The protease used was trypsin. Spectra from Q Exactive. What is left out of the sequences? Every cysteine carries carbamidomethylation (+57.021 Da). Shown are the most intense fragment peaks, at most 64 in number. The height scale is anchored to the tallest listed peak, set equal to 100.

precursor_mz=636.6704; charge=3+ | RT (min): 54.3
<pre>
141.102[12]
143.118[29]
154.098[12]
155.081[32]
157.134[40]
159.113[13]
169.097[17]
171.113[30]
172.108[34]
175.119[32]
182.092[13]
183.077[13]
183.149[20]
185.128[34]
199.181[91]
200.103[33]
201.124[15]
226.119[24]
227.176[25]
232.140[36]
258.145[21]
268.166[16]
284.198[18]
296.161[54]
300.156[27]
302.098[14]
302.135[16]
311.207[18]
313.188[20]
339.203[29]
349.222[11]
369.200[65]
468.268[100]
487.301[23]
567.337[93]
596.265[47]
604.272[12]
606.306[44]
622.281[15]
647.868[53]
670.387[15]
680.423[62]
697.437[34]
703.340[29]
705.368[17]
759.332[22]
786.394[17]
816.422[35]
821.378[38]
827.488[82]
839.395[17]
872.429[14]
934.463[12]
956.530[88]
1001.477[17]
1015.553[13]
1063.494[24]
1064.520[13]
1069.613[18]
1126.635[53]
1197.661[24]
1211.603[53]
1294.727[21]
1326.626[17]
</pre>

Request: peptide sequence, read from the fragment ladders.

With m/z 636.6704 and charge 3+, the precursor has a neutral mass of 1906.989 Da.

y ions read from the C-terminal end; the starting point is water plus a proton (19.018):
y1 175.119: +156.101 = R
y2 232.140: +57.021 = G
y3 369.200: +137.060 = H
y4 468.268: +99.068 = V
y5 567.337: +99.069 = V
y6 680.423: +113.086 = L/I
y7 827.488: +147.065 = F
y8 956.530: +129.042 = E
y9 1069.613: +113.083 = L/I
y10 1126.635: +57.022 = G
y12 1294.727: +168.092 = perhaps A + P (order unknown)
Last y ion to MH+: 613.27 = a stretch of undetermined residues

b ions read from the N-terminal end; the starting point is a proton (1.007):
b2 200.103: +199.096 = perhaps A + Q (order unknown)
b3 313.188: +113.085 = L/I
b? 839.395: +526.207 = a stretch of undetermined residues

Given the precursor mass, the b ion at 313.188 and the y ion at 1294.727 break bonds that are 301.09 apart: perhaps D + W (order unknown)

So far the sequence reads [199.096 Da]L[301.09 Da][168.092 Da]GLEFLVVHGR, with masses in place of the unread parts. Read L as L or I.

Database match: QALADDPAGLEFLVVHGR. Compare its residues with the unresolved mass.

QA weighs 199.096, for the gap of 199.096.
ADD weighs 301.091, for the gap of 301.09.
PA weighs 168.090, for the gap of 168.092.
Total: 1906.990 Da calculated, 1906.989 Da from the precursor.

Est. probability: 0.99
Peak labels: 468.27 is y4, 567.34 is y5, 956.53 is y8, 827.49 is y7, 369.20 is y3, 680.42 is y6, 296.16 is b3-NH3, 1126.64 is y10, 647.87 is y12++, 596.27 is b6-H2O, 157.13 is int. AL-CO, 821.38 is b9-H2O, 232.14 is y2, 185.13 is int. AL, 172.11 is a2, 200.10 is b2, 175.12 is y1, 171.11 is int. GL, 143.12 is int. GL-CO, 339.20 is int. PAGL, 300.16 is int. LAD, 226.12 is int. PAG, 1294.73 is y12, 313.19 is b3, 1069.61 is y9, 169.10 is int. PA, 839.40 is b9, 302.10 is int. ADD, 183.08 is b2-NH3, 182.09 is b2-H2O, 934.46 is b10-H2O, 141.10 is int. PA-CO